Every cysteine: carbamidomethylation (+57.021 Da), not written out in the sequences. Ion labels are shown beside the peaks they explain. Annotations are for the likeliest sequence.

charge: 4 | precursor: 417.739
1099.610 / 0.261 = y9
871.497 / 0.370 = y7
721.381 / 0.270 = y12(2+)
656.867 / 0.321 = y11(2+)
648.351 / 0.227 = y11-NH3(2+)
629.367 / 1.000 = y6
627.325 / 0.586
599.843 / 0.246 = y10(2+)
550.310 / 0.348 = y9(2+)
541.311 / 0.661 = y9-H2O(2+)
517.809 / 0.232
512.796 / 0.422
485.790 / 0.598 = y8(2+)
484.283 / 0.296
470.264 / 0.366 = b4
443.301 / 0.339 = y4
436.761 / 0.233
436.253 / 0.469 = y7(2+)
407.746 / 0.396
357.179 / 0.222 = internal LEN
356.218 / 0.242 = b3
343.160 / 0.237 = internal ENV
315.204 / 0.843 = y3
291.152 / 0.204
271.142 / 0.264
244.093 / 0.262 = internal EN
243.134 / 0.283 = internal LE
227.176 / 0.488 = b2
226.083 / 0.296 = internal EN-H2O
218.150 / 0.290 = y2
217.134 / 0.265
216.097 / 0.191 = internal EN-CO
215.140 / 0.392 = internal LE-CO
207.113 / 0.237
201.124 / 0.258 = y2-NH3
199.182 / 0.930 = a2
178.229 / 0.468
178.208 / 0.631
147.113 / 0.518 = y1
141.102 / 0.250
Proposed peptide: ILENVEVK(+114.04)GEKPAK
Confidence: 99%
PTMs: a diglycine remnant of ubiquitin on K8
Chemical formula: C73H126N20O24
Calculated mass: 1666.9254 Da
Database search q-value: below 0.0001
Protein: Peptidyl-prolyl cis-trans isomerase D (PPID, Q08752)
Taxon: Homo sapiens
Order not fixed by the main ion series: G9-E10

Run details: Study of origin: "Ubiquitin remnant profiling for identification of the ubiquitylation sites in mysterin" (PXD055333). The sample was sourced from Homo sapiens. Sample details: strain: HEK293T; material: cells; extract: K-ε-GG ubiquitin remnant peptide enrichment. Cleavage enzyme: trypsin. Acquired on Orbitrap Fusion Lumos with HCD.